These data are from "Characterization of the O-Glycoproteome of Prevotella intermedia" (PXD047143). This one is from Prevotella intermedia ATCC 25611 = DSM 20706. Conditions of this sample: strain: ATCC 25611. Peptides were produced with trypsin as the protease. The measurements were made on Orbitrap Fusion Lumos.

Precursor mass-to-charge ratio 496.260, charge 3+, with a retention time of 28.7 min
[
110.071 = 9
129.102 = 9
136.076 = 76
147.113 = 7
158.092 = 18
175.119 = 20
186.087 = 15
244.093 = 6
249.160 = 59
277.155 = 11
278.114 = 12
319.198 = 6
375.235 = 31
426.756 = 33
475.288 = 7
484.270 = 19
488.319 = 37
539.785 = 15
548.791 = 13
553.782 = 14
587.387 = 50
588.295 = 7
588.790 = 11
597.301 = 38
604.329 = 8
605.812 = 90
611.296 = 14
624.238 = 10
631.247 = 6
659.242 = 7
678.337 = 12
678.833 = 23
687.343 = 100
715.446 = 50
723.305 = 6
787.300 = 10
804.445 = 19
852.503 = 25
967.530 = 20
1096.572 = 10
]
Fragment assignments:
110.071  H immonium
136.076  Y immonium
158.092  y1-NH3
175.119  y1
244.093  int(NE)
249.160  a2
277.155  b2
278.114  int(YN)
375.235  y3
426.756  y7 2+
484.270  y8 2+
488.319  y4
539.785  y9-H2O 2+
548.791  y9 2+
587.387  y5
597.301  y10-NH3 2+
605.812  y10 2+
678.337  y11-H2O 2+
678.833  y11-NH3 2+
687.343  y11 2+
715.446  y6
852.503  y7
967.530  y8
1096.572  y9
Interpretation: IYNEDHQVLSIR - near certain, 99%
Mods: none
Elemental formula: C65H103N19O21
Residues whose order the peaks leave open: S10-I11